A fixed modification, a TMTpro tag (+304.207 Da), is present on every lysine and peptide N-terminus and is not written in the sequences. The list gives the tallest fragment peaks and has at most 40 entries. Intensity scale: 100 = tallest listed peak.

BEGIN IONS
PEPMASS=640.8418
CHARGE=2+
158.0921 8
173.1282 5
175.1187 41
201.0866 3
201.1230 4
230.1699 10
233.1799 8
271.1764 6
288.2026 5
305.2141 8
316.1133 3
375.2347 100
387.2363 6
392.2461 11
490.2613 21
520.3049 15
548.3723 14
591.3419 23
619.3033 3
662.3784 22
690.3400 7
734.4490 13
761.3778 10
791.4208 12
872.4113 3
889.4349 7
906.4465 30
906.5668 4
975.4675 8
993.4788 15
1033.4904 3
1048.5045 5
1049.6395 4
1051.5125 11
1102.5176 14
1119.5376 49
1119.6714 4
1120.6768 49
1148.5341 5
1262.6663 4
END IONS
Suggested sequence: SQAAEDSLR (very strong)
Modified residues: only the fixed ones
Theoretical neutral mass: 1279.6693 Da
Precursor mass error: -0.2 ppm
Cleavages seen: 8 of 8
Organism: Mus musculus
Order not shown by the fragments: none
Labelled peaks:
mz,ion
158.0921,y1-NH3
173.1282,SL-CO internal
175.1187,y1
201.0866,AE internal
201.1230,SL internal
271.1764,y2-NH3
288.2026,y2
305.2141,intact tag
316.1133,AED internal
375.2347,y3
392.2461,b1
490.2613,y4
520.3049,b2
591.3419,b3
619.3033,y5
662.3784,b4
690.3400,y6
761.3778,y7
791.4208,b5
872.4113,y8-NH3
889.4349,y8
906.4465,b6
975.4675,b7-H2O
993.4788,b7

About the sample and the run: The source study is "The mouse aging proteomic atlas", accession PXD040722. The sample was taken from Mus musculus. Tissue pulverised in liquid nitrogen; whole-tissue lysate in Laemmli buffer or low-soluble fraction after SDS/water washes; S-Trap trypsin digestion, TMT16plex labelling, high-pH RP fractionation; nano-LC C18 on Orbitrap Fusion Lumos, positive DDA. Recorded for this sample: strain: C57BL/6J; genotype: wild type; mixed in run: ages 6, 15, 24 and 30 months. Digestion of the proteins employed trypsin. Acquired on Orbitrap Fusion Lumos.